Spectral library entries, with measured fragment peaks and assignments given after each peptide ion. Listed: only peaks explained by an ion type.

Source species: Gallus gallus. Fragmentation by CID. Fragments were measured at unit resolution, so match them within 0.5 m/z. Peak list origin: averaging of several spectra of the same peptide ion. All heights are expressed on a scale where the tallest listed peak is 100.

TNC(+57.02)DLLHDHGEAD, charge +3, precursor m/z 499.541
mz: 205.10 | I: 4 | ion: y(2)
mz: 216.10 | I: 6 | ion: b(2)
mz: 455.40 | I: 25 | ion: b(12)+++
mz: 554.00 | I: 3 | ion: b(9)++
mz: 561.40 | I: 11 | ion: y(10)++
mz: 582.40 | I: 2 | ion: b(10)++
mz: 632.50 | I: 16 | ion: y(11)-H2O++
mz: 638.20 | I: 13 | ion: b(11)-H2O++ or b(11)-NH3++
mz: 641.50 | I: 100 | ion: y(11)++
mz: 647.00 | I: 31 | ion: b(11)++
mz: 673.70 | I: 29 | ion: b(12)-H2O++ or b(12)-NH3++
mz: 682.50 | I: 43 | ion: b(12)++
mz: 689.70 | I: 9 | ion: y(12)-H2O++ or y(12)-NH3++
mz: 698.50 | I: 25 | ion: y(12)++
mz: 780.40 | I: 2 | ion: y(7)
Confidence: 0.99